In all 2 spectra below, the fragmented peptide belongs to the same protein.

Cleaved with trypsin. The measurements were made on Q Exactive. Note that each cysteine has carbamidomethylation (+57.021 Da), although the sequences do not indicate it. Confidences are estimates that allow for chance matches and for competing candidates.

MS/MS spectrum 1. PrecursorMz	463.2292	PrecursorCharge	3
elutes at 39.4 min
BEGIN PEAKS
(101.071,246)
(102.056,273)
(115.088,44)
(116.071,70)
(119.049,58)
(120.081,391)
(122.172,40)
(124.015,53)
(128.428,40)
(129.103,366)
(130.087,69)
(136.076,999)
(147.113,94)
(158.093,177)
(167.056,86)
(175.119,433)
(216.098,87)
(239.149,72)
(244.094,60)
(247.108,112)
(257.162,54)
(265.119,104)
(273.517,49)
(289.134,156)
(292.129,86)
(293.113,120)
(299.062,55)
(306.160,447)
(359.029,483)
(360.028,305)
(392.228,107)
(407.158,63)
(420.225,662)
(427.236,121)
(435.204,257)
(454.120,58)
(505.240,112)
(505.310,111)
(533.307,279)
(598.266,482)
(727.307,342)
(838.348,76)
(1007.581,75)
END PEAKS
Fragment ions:
mz,ion
175.119,y1
306.160,y2
435.204,y3
598.266,y4
727.307,y5
257.162,b3
420.225,b4
533.307,b5
158.093,y1-NH3
289.134,y2-NH3
838.348,y6-NH3
239.149,b3-H2O
392.228,a4
505.310,a5
265.119,EY-CO internal
292.129,GAY internal
293.113,EY internal
101.071,Q immonium
102.056,E immonium
136.076,Y immonium
Putative peptide: KGAYLQEYEMR
Match probability: 99%

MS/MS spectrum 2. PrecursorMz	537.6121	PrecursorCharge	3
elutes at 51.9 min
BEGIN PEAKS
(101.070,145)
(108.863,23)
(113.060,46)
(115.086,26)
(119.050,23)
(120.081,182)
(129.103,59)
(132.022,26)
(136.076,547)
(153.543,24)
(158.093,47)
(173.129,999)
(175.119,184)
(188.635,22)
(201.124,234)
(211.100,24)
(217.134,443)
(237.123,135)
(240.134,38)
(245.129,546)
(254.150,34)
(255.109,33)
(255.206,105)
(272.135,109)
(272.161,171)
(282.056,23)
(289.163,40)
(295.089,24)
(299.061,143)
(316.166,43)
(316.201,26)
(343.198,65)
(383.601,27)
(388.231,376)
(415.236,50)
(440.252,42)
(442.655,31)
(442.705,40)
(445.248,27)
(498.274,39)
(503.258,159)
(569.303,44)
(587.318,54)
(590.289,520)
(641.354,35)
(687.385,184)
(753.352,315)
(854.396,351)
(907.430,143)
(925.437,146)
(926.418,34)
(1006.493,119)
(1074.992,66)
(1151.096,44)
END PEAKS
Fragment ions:
mz,ion
175.119,y1
289.163,y2
388.231,y3
503.258,y4
590.289,y5
753.352,y6
854.396,y7
925.437,y8
201.124,b2
272.161,b3
343.198,b4
440.252,b5
587.318,b6
158.093,y1-NH3
272.135,y2-NH3
907.430,y8-H2O
1006.493,y9-H2O
254.150,b3-H2O
569.303,b6-H2O
173.129,a2
217.134,PF-CO internal
240.134,AAP internal
245.129,PF internal
316.166,APF internal
415.236,APFV internal
120.081,F immonium
136.076,Y immonium
Putative peptide: TVAAPFVATYSDVNR
Match probability: 99%

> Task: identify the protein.
S-adenosyl-l-methionine hydroxide adenosyltransferase C-terminal domain-containing protein (HMPREF9195_00383, A0AA87TH62, Treponema medium).

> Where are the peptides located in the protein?
TVAAPFVATYSDVNR (80-94), KGAYLQEYEMR (134-144).

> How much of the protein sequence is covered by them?
They cover 7% of the protein, 26 of its 368 residues.